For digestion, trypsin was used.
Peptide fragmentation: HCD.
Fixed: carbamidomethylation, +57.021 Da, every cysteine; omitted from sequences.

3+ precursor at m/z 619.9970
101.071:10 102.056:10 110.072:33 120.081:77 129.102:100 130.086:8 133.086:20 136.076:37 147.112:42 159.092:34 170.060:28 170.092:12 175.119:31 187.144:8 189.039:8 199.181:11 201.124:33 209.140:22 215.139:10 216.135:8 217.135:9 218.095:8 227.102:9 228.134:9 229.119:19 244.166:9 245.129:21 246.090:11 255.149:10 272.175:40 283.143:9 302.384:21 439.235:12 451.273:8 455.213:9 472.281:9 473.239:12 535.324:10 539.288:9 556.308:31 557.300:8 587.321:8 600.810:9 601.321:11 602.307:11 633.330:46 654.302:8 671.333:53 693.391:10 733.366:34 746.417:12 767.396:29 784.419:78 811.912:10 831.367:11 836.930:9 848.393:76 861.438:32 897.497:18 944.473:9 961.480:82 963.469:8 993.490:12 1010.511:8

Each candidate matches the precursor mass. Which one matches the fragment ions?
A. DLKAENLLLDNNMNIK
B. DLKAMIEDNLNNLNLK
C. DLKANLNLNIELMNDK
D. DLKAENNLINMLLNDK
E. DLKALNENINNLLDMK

Option: A; peptide: DLKAENLLLDNNMNIK. Compare the matched b and y ions: 9 for A, 3 for B, 3 for C, 4 for D and 4 for E.

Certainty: 99%
Peaks accounted for:
mz,ion
102.056,imm(E)
129.102,y1-18
130.086,y1-17
147.112,y1
201.124,a2
229.119,b2
539.288,b5-18
557.300,b5
602.307,y5-17
654.302,b6-17
671.333,b6
733.366,y6
767.396,b7-17
784.419,b7
831.367,y7-17
848.393,y7
897.497,b8
961.480,y8